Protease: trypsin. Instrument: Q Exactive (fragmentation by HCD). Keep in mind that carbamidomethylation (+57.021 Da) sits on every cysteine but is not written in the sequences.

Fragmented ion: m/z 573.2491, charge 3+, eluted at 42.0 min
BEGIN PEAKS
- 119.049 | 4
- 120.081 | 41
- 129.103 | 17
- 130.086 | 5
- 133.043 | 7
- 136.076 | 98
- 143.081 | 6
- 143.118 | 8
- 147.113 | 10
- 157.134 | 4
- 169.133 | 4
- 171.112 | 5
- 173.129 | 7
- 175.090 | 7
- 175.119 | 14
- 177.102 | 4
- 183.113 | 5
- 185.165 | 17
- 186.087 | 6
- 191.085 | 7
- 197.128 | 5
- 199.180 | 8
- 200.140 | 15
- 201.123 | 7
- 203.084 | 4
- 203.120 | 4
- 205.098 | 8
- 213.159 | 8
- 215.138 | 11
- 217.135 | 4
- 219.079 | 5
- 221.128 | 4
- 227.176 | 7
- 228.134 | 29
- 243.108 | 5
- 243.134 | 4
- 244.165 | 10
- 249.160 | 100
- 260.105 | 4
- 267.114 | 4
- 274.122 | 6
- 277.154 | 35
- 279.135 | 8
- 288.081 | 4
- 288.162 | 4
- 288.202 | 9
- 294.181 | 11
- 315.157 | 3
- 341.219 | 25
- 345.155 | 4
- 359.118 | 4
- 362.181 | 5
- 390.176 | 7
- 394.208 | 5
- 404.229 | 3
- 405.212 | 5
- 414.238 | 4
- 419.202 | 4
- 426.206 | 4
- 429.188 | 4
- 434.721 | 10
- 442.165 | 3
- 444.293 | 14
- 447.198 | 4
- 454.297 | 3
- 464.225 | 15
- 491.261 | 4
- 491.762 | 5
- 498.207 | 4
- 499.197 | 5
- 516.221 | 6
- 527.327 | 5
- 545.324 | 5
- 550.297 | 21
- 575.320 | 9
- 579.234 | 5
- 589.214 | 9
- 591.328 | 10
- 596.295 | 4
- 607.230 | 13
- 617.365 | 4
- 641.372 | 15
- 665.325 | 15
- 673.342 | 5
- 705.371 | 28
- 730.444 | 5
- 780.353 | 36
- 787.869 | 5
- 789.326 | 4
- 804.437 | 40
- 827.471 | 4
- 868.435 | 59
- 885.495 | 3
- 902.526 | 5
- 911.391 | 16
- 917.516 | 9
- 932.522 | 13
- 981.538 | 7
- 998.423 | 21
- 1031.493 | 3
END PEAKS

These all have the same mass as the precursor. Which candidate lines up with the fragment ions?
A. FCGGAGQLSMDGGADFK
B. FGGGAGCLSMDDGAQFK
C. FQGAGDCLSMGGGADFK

Option B.

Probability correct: 99%
Marked peaks: 120.081 [immonium F]; 129.103 [y1-H2O]; 130.086 [y1-NH3]; 133.043 [immonium C(cam)]; 147.113 [y1]; 177.102 [a2]; 186.087 [internal-GGA]; 205.098 [b2]; 243.108 [internal-GGGA]; 277.154 [y2-NH3]; 288.081 [internal-DDG]; 294.181 [y2]; 359.118 [internal-DDGA]; 362.181 [a5]; 390.176 [b5]; 404.229 [y3-H2O]; 405.212 [y3-NH3]; 419.202 [a6]; 429.188 [b6-H2O]; 447.198 [b6]; 550.297 [y5]; 579.234 [a7]; 589.214 [b7-H2O]; 607.230 [b7]; 665.325 [y6]; 780.353 [y7]; 911.391 [y8]; 998.423 [y9]